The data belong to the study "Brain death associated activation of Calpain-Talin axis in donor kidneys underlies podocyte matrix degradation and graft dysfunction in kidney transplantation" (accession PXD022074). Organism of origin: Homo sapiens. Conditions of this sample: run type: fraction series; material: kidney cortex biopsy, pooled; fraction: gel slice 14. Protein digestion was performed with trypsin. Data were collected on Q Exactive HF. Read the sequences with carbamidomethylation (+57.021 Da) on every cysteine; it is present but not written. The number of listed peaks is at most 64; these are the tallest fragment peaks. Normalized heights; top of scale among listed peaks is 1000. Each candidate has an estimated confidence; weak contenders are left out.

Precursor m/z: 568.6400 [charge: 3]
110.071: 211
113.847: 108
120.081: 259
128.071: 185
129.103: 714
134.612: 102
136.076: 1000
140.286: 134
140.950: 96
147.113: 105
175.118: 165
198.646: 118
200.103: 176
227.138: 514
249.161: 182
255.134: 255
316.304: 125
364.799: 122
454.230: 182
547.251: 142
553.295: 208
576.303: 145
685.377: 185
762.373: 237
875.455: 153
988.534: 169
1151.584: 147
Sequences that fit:
- (+26.02)-VEAQVYILSKEEGGR, probability 85%
Error: +5.4 ppm
Intensity explained: 57%
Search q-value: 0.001
Source protein: Elongation factor Tu, mitochondrial (TUFM, P49411)
Residues: 355-369
Measured neutral mass: 1702.898 Da
Fragment matches: 136.076: immonium Y, 175.118: y1, 200.103: internal AQ, 227.138: a2, 255.134: b2, 454.230: b4, 547.251: y5, 553.295: b5, 576.303: y10(2+), 762.373: y7, 875.455: y8, 988.534: y9, 1151.584: y10